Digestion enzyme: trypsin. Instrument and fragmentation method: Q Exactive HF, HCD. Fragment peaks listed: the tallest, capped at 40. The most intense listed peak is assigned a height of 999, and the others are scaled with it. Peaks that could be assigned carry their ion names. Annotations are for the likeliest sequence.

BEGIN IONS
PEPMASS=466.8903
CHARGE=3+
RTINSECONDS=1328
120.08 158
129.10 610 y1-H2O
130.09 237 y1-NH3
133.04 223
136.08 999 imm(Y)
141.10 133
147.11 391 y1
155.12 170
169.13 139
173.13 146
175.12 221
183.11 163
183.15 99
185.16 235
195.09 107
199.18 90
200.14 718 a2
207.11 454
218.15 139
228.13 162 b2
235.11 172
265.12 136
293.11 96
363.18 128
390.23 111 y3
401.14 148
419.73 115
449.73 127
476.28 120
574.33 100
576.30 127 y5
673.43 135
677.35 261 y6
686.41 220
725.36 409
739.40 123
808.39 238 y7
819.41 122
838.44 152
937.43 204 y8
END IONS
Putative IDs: {"NIAYEMTADKDK": "99%"}
Elemental formula: C59H95N15O22S | Calculated mass: 1397.6497 Da | Bond coverage: 7 of 11 | Precursor neutral mass: 1397.649 Da | Order taken from the database: N1-I2, A3-Y4, A8-D9, K10-D11